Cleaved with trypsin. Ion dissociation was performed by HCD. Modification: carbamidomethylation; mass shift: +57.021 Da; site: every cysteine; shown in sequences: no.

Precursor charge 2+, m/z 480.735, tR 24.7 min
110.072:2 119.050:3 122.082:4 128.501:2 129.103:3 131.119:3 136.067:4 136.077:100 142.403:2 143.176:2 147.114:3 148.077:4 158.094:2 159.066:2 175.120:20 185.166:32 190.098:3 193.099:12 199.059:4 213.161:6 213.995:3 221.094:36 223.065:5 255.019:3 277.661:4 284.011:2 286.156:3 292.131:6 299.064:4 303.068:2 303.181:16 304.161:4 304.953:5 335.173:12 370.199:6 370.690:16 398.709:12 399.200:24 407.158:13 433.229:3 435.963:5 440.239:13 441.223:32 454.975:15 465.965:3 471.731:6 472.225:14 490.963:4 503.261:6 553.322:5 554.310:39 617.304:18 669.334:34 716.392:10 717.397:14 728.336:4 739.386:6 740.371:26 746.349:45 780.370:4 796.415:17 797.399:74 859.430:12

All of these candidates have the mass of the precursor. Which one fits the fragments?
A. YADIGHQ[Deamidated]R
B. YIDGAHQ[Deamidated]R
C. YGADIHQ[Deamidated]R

The answer is C.

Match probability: 0.99
Explained peaks: imm(H) 110.072, imm(Y) 136.077, y1-NH3 158.094, y1 175.120, a2 193.099, b2 221.094, y4(2+) 277.661, b3 292.131, y2 304.161, y5(2+) 335.173, y6(2+) 370.690, y7(2+) 399.200, b4 407.158, y3 441.223, parent-H2O(2+) 471.731, parent-NH3(2+) 472.225, y4 554.310, y5 669.334, y6 740.371, y7-NH3 780.370, y7 797.399